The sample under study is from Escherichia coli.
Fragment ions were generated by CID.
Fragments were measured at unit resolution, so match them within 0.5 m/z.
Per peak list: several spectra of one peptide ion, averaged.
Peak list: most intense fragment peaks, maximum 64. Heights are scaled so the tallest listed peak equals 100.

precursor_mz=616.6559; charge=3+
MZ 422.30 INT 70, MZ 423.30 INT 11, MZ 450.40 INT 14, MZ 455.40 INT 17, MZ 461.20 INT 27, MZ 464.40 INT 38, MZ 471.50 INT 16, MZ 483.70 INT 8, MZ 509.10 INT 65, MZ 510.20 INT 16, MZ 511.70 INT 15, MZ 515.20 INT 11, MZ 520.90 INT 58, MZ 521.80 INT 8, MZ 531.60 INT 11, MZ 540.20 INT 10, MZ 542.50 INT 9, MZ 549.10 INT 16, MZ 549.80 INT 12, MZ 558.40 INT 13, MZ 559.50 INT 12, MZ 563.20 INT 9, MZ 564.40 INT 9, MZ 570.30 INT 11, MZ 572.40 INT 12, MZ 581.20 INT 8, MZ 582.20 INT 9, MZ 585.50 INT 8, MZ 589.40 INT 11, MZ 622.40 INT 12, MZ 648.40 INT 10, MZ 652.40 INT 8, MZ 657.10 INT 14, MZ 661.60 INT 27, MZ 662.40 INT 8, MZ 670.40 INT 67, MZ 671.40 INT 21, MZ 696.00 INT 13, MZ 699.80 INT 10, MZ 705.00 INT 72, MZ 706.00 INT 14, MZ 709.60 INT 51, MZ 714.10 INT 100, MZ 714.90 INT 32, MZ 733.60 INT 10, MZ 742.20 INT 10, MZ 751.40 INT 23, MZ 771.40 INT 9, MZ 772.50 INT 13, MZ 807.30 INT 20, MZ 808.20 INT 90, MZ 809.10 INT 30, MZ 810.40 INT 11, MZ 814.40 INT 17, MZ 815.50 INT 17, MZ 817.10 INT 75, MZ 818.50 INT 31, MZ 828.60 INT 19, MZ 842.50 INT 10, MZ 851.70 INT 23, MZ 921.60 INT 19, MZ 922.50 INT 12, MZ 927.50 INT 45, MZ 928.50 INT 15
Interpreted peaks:
| m/z | ion |
|---|---|
| 714.10 | b14++ |
| 808.20 | y8 |
| 705.00 | y14++ |
| 422.30 | y4 |
| 670.40 | b13++ |
| 509.10 | y5 |
| 520.90 | b10++ |
| 927.50 | b9 |
| 464.40 | b9++ |
| 809.10 | y8 isotope |
| 461.20 | y9++ |
| 661.60 | y13++ or b13-H2O++ |
| 751.40 | y7 |
| 851.70 | b17++ |
| 921.60 | y9 |
| 814.40 | b8 |
| 510.20 | y5 isotope |
| 928.50 | b9 isotope |
| 622.40 | y6 |
| 922.50 | y9 isotope |
| 423.30 | y4 isotope |
| 652.40 | y13-H2O++ |
Proposed sequence: VSRPSADTIIGELSGM[Oxidation]AK, 99%
Modifications: oxidation on M16
Molecular formula: C77H134N22O28S
Theoretical neutral mass: 1846.9459 Da
Intensity explained: 57%
Bond coverage: 9 of 17
Protein match: HTH-type transcriptional repressor NanR (nanR, P0A8W0)
Organism: Escherichia coli